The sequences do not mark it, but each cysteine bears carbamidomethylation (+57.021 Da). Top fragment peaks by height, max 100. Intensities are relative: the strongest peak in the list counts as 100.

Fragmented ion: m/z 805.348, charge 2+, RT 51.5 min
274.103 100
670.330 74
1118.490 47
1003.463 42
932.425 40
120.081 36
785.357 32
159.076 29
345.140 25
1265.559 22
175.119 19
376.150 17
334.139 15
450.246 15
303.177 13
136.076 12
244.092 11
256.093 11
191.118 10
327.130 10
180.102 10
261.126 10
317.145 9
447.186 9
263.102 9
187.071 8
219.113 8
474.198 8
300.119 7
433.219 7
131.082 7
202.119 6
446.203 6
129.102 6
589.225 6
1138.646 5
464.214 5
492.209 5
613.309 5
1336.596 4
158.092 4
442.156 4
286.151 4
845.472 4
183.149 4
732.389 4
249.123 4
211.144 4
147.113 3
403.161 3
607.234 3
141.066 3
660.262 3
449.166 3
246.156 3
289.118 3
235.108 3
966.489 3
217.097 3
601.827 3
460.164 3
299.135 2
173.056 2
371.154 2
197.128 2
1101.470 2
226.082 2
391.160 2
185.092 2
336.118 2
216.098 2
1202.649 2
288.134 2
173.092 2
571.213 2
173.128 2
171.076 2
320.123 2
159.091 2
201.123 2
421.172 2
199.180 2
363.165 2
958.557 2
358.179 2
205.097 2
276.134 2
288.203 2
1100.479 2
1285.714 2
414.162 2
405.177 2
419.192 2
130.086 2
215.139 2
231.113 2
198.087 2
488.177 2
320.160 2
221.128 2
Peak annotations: 120.081 Imm-F; 131.082 a2; 136.076 Imm-Y; 141.066 b2-18; 158.092 y1-17; 159.076 b2; 173.056 internal GD; 175.119 y1; 187.071 internal DA; 191.118 internal AF-28; 205.097 internal FG; 219.113 internal AF; 235.108 internal FD-28; 244.092 internal GDA; 246.156 y2; 256.093 b3-18; 263.102 internal FD; 274.103 b3; 276.134 internal FGA; 286.151 y3-17; 303.177 y3; 317.145 a4; 320.123 internal FDG; 327.130 b4-18; 334.139 internal DAF; 336.118 internal DGY; 345.140 b4; 391.160 internal GDAF; 405.177 internal AFDA; 433.219 y4-17; 449.166 internal DAFD; 450.246 y4; 464.214 a5; 474.198 b5-18; 492.209 b5; 589.225 b6-18; 607.234 b6; 613.309 y5; 660.262 b7-18; 670.330 y6; 785.357 y7; 932.425 y8; 1003.463 y9; 1100.479 y10-18; 1101.470 y10-17; 1118.490 y10; 1265.559 y11; 1336.596 y12
Top hit: TGDAFDAFDGYFGAR (0.99)
Mods: none
Calculated monoisotopic mass: 1608.6845 Da
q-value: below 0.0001
Source protein: Outer membrane protein (VSAL_I1475, B6EL61)
Protein positions: 75-89
Residues the ladder does not order: T1-G2
Probable co-eluting peptide: IM[Oxidation]FPM[Oxidation]IISVEEIR (2+, m/z 805.42): 261.126 b2; 288.203 y2; 732.389 y6; 845.472 y7; 958.557 y8; 1202.649 y10

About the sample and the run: Sample from Aliivibrio salmonicida LFI1238. Sample details: strain: LFI1238; medium: minimal medium with 1% beta-chitin as sole carbon source; time: mid-exponential phase. Proteins were proteolysed with trypsin. Note that the data were acquired on Q Exactive with HCD fragmentation.